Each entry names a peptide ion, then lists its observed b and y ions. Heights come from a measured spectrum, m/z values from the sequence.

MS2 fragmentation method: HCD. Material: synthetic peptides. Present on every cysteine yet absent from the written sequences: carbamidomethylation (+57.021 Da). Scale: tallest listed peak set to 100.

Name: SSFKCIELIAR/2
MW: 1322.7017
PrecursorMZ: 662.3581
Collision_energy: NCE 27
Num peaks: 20
175.071 4 b2
175.119 10 y1
246.156 12 y2
322.140 2 b3
359.240 7 y3
450.235 6 b4
472.324 11 y4
501.792 36 y8++
575.326 38 y9++
601.367 24 y5
610.265 14 b5
618.842 10 y10++
714.451 34 y6
723.349 8 b6
852.392 5 b7
874.482 100 y7
965.476 4 b8
1002.576 19 y8
1078.560 4 b9
1149.645 6 y9

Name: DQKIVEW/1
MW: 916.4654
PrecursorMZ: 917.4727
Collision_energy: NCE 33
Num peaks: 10
205.097 4 y1
244.093 57 b2
334.140 2 y2
372.188 41 b3
433.208 1 y3
485.272 100 b4
584.340 35 b5
674.387 8 y5
713.383 15 b6
802.446 4 y6

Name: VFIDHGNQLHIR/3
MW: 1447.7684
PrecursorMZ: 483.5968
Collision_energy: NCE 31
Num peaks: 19
175.119 18 y1
213.135 5 y3++
247.144 27 b2
269.677 2 y4++
288.203 14 y2
419.238 8 y7++
425.262 36 y3
487.768 100 y8++
538.346 15 y4
545.281 61 y9++
601.823 66 y10++
666.405 6 y5
675.357 62 y11++
780.448 10 y6
783.378 2 b7
837.469 39 y7
911.437 3 b8
974.528 5 y8
1089.555 6 y9

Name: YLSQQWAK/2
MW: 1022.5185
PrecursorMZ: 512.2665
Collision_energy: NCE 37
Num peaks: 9
147.113 27 y1
218.150 26 y2
277.155 23 b2
364.187 2 b3
404.229 65 y3
532.288 22 y4
660.346 8 y5
747.378 100 y6
860.462 19 y7